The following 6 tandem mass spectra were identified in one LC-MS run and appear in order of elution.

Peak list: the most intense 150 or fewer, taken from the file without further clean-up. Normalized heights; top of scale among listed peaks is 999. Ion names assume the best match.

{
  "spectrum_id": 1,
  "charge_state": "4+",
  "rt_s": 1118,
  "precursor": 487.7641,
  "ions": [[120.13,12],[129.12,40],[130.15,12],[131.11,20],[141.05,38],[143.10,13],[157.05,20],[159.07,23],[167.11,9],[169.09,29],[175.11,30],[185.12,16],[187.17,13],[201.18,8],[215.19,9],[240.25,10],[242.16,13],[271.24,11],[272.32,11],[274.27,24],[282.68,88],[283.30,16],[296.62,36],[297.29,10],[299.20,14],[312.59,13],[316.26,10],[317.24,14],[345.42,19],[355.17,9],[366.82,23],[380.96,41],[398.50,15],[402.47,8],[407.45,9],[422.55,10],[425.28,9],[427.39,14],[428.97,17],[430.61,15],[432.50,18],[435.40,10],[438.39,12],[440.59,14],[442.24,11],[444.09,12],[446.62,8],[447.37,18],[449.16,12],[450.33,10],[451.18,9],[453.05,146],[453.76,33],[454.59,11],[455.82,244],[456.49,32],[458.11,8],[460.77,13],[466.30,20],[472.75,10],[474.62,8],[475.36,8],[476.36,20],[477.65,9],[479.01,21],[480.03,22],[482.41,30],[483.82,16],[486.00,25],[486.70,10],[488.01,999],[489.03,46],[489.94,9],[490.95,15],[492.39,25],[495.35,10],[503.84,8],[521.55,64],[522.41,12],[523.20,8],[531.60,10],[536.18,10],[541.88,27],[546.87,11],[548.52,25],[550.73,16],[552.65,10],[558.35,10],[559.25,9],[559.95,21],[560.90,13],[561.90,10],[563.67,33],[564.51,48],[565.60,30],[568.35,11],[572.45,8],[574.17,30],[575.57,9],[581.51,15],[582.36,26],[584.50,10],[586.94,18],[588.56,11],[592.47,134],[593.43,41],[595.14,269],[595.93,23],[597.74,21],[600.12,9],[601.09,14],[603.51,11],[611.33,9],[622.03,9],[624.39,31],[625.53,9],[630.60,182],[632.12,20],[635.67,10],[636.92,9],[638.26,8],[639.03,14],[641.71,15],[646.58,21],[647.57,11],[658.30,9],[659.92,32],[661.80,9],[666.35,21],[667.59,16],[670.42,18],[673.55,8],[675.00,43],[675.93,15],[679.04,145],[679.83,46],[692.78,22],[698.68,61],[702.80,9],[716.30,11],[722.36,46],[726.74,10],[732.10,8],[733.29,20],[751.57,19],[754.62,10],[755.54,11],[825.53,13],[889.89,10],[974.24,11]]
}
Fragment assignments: 595.14 y10^2; 630.60 y11^2; 453.05 y12^3; 679.04 y12^2; 592.47 b5; 521.55 y9^2; 380.96 b7^2; 593.43 b5+i; 129.12 a1; 296.62 b5^2; 624.39 y5-17; 175.11 y1; 274.27 y2; 120.13 Imm-F; 625.53 y5-17+i
Top hit: RLQGHPAFANTNPNRVR - 0.99
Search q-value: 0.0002 | Organism: Methylorubrum extorquens | Order taken from the database: R1-H5, A9-R15

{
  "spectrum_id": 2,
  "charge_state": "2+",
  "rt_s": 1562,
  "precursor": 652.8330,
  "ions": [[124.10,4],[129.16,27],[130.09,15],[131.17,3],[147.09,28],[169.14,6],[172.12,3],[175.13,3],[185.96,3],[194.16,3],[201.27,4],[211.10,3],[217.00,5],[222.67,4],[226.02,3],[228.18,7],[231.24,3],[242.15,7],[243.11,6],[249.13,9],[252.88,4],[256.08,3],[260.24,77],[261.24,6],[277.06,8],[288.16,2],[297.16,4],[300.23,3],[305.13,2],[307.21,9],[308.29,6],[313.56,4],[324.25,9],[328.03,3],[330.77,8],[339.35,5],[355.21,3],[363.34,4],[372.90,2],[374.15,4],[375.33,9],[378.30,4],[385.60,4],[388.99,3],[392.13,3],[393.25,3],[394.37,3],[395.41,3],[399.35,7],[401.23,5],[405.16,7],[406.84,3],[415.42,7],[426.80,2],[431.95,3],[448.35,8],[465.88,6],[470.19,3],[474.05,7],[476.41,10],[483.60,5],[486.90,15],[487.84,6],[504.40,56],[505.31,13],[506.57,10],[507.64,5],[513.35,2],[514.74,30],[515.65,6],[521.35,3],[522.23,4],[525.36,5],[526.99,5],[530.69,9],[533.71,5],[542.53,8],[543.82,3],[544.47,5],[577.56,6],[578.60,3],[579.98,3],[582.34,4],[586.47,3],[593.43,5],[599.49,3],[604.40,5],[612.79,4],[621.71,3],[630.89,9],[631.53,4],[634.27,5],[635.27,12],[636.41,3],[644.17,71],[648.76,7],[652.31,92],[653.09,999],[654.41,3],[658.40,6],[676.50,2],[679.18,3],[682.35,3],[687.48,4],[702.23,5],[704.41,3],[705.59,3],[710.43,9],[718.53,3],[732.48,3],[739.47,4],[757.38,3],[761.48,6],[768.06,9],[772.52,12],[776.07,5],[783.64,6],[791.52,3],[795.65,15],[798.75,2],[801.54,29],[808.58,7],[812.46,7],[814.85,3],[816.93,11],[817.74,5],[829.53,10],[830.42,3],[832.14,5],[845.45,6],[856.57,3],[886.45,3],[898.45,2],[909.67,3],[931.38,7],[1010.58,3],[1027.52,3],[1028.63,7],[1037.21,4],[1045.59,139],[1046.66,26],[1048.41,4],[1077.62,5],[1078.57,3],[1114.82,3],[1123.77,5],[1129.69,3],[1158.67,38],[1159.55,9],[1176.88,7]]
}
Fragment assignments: 1045.59 b10; 260.24 y2; 644.17 prec-18^2; 504.40 b4; 1158.67 b11; 801.54 y8; 147.09 y1; 129.16 y1-18; 1046.66 b10+i; 505.31 b4+i; 772.52 b7; 829.53 b8; 1159.55 b11+i; 812.46 b8-17; 228.18 b2; 658.40 b6; 1077.62 y10; 687.48 y7-17; 830.42 b8+i; 1078.57 y10+i
Top hit: ARFEPGNGTDLK - 0.99
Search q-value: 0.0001 | Organism: Methylorubrum extorquens | Order taken from the database: A1-R2, F3-E4, P5-G6, T9-D10

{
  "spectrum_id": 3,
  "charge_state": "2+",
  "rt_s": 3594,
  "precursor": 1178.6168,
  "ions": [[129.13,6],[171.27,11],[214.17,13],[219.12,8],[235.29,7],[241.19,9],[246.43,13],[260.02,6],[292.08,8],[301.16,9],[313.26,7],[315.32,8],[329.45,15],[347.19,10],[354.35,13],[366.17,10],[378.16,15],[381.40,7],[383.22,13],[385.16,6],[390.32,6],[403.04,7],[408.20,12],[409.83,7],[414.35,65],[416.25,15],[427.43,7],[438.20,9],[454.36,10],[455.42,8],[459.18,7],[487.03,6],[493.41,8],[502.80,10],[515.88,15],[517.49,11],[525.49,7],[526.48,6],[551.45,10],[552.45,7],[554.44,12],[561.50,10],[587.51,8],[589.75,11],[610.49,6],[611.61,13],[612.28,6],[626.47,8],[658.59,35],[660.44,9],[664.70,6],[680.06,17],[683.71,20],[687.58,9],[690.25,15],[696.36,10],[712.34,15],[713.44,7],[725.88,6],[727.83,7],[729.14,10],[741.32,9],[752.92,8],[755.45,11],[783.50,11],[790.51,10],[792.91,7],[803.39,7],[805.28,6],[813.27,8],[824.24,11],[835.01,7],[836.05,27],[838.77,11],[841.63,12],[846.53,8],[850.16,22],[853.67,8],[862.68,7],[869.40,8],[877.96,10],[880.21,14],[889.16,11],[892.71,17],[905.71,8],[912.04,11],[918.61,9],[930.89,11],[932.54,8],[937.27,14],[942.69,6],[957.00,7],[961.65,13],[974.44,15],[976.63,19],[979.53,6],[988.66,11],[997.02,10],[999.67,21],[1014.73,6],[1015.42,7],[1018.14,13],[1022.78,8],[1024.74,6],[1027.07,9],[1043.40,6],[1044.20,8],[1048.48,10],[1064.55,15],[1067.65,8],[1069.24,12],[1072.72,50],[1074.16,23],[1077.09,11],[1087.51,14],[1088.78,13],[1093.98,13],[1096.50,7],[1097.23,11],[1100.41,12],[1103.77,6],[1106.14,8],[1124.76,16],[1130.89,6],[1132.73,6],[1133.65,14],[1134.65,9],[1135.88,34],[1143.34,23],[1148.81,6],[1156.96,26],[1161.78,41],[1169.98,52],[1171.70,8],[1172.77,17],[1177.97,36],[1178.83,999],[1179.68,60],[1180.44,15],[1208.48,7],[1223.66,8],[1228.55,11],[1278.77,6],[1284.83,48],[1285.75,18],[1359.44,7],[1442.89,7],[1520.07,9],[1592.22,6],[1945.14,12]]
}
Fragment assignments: 414.35 b4; 1169.98 prec-18^2; 1072.72 y12; 1284.83 b12; 658.59 y6; 1143.34 y23^2; 850.16 b18^2; 1285.75 b12+i; 561.50 y5; 551.45 b5; 1022.78 b10
Top hit: ARADHITISGFDGGTGAAPLTSIK - 0.90
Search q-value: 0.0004 | Order taken from the database: R2-D4, I6-G10, F11-D12, G13-A18, L20-K24

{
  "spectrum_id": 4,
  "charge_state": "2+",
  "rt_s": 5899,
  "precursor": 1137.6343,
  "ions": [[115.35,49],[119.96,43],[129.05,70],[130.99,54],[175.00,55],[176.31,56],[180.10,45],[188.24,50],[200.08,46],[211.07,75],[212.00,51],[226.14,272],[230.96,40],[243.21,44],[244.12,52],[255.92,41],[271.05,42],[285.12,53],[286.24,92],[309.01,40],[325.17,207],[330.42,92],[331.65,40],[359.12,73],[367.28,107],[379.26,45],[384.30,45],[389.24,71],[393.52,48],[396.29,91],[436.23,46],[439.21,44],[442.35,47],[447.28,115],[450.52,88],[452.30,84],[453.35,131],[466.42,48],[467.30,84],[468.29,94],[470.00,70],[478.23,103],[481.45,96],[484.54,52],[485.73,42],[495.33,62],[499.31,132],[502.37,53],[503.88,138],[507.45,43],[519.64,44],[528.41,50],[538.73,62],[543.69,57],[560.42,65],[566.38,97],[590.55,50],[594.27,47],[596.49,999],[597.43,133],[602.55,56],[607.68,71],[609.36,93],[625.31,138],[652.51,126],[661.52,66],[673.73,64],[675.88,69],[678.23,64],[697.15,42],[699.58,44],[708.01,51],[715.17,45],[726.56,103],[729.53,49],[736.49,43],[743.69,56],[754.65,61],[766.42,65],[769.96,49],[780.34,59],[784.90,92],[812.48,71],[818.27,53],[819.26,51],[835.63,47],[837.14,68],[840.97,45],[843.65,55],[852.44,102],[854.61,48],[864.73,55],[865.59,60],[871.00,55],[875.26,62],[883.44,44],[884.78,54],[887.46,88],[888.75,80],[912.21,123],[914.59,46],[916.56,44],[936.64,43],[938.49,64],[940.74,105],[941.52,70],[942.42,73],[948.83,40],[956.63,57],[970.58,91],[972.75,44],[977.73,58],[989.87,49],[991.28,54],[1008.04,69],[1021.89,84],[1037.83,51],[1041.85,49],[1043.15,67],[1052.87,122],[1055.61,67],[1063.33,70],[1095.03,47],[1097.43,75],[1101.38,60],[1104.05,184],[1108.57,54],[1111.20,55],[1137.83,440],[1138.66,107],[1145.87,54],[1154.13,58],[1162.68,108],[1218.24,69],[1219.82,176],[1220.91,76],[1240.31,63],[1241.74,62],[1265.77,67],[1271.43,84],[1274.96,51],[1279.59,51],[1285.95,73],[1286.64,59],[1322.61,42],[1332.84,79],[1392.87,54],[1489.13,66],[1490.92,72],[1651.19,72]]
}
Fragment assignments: 596.49 y6; 1219.82 y13; 597.43 y6+i; 499.31 y5; 1052.87 y22^2; 1162.68 y12; 478.23 b5-17; 726.56 a8; 566.38 b6; 481.45 y5-18; 396.29 b4; 467.30 a5; 1332.84 y14; 1220.91 y13+i; 942.42 b10; 1055.61 b11; 766.42 y8; 495.33 b5; 914.59 a10; 379.26 b4-17; 384.30 y4-18; 736.49 b8-18
Top hit: GLPQVAGMSTLGPDLAGLPPALAK - 0.99
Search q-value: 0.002 | Organism: Methylorubrum extorquens | Order taken from the database: G1-L2, P3-Q4, G7-T10, P13-A16, G17-L18, P20-K24

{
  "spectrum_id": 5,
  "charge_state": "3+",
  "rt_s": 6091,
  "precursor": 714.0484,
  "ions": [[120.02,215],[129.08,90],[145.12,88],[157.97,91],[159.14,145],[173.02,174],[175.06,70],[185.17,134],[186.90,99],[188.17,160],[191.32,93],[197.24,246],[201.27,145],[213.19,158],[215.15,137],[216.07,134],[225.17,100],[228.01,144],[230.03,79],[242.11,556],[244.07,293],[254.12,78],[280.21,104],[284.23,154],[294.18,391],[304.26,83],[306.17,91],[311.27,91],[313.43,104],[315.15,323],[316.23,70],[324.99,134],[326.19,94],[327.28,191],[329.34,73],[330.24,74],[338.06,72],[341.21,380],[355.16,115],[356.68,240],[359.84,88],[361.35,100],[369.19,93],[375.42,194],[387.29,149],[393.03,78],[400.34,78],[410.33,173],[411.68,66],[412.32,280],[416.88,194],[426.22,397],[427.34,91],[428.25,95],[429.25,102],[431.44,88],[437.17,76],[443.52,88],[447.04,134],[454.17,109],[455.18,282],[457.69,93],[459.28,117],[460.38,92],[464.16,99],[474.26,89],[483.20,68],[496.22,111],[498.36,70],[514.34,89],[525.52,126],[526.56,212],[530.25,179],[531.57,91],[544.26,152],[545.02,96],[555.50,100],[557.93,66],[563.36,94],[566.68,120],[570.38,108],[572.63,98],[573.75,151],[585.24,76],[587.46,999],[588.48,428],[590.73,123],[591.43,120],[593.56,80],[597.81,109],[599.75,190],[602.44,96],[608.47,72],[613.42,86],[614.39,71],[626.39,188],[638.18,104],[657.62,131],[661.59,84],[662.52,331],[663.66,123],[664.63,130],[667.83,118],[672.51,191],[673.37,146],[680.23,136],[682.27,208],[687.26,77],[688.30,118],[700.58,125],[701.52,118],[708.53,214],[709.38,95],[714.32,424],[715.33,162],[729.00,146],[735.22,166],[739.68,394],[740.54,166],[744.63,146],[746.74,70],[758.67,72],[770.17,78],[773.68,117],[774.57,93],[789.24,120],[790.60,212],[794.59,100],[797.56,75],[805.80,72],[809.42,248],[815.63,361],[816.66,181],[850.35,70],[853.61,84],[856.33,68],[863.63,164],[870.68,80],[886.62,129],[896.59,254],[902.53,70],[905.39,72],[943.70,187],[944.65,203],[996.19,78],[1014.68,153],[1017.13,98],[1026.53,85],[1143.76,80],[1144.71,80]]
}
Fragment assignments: 587.46 y5; 242.11 b3; 588.48 y5+i; 294.18 y5^2; 815.63 y7; 672.51 b7; 943.70 y9; 816.66 y7+i; 735.22 y14^2; 1014.68 y10; 886.62 y8; 525.52 b6; 700.58 y6; 361.35 y3; 572.63 y11^2; 129.08 b2; 1143.76 y11; 797.56 y7-18; 175.06 y1
Top hit: GALLVAFPDIEAGADLPESVR - 0.99
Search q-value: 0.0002 | Organism: Methylorubrum extorquens | Order taken from the database: G1-A2, L4-A6, P8-I10, P17-E18, S19-V20

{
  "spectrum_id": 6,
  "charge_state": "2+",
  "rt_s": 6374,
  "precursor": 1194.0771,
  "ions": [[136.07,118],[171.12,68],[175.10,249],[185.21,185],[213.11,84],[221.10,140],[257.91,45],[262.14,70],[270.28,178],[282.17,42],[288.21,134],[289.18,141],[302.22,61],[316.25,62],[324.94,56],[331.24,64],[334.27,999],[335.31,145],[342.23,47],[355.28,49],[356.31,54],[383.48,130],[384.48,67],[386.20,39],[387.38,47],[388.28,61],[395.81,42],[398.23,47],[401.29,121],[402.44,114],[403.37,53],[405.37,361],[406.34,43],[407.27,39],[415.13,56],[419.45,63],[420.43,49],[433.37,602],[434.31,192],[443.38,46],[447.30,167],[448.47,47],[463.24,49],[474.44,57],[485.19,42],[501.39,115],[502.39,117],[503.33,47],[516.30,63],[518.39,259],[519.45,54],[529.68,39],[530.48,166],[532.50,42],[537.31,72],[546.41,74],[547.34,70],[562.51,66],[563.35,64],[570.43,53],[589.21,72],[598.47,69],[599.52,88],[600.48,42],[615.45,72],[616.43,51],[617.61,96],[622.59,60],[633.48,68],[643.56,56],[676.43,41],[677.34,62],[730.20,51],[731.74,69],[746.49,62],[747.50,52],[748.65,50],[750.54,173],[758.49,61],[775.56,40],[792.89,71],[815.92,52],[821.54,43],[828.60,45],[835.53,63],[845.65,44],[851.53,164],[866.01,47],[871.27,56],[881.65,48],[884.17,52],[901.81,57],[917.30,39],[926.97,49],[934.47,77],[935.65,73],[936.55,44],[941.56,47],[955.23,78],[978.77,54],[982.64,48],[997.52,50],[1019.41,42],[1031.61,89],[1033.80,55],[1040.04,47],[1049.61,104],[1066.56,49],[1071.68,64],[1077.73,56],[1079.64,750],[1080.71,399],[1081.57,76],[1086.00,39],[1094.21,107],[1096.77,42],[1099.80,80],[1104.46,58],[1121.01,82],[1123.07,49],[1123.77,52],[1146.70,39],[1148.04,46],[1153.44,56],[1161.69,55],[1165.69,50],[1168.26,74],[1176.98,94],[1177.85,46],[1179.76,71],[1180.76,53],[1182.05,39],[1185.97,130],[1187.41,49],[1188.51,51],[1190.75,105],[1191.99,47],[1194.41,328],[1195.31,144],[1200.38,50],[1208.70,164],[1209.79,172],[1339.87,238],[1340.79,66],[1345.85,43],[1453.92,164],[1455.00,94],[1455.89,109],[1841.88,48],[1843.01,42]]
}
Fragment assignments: 334.27 b3; 1079.64 y9; 433.37 b4; 1080.71 y9+i; 405.37 a4; 518.39 a5; 175.10 y1; 1339.87 y11; 434.31 b4+i; 270.28 y2-18; 750.54 y6; 530.48 y4; 1208.70 y10; 851.53 y7; 1453.92 y12; 221.10 b2; 288.21 y2; 1185.97 prec-17^2; 401.29 y3; 1190.75 y10-18; 1455.00 y12+i; 1031.61 b9-17; 934.47 b8; 546.41 b5; 615.45 b6-18; 1179.76 b10; 633.48 b6; 1340.79 y11+i; 316.25 b3-18; 1161.69 b10-18; 1180.76 b10+i; 982.64 y8; 1841.88 y15; 1843.01 y15+i; 676.43 y5-17
Top hit: YGLVISDWNMEPMTGYELLR - 0.99
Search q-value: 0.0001 | Organism: Methylorubrum extorquens | Order taken from the database: Y1-G2, D7-W8, G15-Y16

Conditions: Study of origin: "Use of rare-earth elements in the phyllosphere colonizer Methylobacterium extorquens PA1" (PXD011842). Organism: Methylorubrum extorquens PA1. Conditions of this sample: strain: PA1; material: bacterial cells. Protease used: trypsin. The mass spectrometer used was Orbitrap Fusion, with HCD as the fragmentation method. Low-resolution MS/MS; allow 0.5 m/z on fragment masses.